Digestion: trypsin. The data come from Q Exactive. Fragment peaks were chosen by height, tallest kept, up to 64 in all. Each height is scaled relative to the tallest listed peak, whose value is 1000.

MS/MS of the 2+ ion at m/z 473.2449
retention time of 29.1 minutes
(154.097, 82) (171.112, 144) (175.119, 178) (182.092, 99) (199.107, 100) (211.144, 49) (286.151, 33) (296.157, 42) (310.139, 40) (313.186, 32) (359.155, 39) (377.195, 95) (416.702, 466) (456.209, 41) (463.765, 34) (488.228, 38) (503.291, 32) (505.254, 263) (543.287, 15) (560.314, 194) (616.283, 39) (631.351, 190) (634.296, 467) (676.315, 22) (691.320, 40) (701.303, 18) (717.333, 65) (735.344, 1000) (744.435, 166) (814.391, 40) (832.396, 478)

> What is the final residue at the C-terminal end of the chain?
Arginine (R).

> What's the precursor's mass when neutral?
(m/z − 1.00728) × 2 = 944.475 Da.

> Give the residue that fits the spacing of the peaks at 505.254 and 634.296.
gap=129.042; residue=glutamate (E); residue mass=129.043

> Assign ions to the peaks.
y(1) +R (175.119) | y(3) +MA (377.195) | y(4) +Q (505.254) | y(5) +E (634.296) | y(6) +T (735.344) | y(7) +P (832.396) | y(7)++ (416.702) | b(2) +IP (211.144) | y(4)-NH3 (488.228) | y(5)-H2O (616.283) | y(6)-H2O (717.333) | y(7)-H2O (814.391) | int(PT-CO) (171.112) | int(PT) (199.107) | int(TEQ) (359.155) | int(PTEQ) (456.209)

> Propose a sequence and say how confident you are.
IPTEQMAR - 99%

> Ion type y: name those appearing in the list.
y1, y3, y4, y5, y6 and y7.

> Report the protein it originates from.
Apolipoprotein B-100 (apoba, A0A1S3SQ44), residues 2252 to 2259.

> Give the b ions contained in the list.
b2.